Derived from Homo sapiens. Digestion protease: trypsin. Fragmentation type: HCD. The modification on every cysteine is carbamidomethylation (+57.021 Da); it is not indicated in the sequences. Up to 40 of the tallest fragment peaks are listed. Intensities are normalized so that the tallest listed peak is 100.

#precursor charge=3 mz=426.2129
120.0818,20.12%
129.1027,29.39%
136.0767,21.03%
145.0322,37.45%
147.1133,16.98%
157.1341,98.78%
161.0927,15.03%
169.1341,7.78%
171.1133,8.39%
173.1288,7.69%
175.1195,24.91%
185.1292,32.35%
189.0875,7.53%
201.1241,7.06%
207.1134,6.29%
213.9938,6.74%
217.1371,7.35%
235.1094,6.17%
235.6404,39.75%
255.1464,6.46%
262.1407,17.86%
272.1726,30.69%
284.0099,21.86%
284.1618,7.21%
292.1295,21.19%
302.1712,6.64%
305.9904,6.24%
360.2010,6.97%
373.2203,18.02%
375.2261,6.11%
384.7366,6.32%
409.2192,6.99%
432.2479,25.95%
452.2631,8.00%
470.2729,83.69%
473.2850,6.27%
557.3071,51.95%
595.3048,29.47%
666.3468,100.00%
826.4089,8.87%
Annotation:
* 175.1195 = y1
* 272.1726 = y2
* 373.2203 = y3
* 470.2729 = y4
* 235.6404 = y4++
* 557.3071 = y5
* 189.0875 = b2
* 302.1712 = b3
* 255.1464 = y2-NH3
* 452.2631 = y4-H2O
* 826.4089 = y8-H2O
* 284.1618 = b3-H2O
* 161.0927 = a2
Leading candidate: TSLMSAESPTPR
Match probability: 99%
PTMs: none; Theoretical neutral mass: 1275.6129 Da; Protein match: Presenilin-2 (PSEN2, P49810); Location: 18-29; Neutral mass: 1275.617 Da; Order not shown by the fragments: T1-S2, M4-E7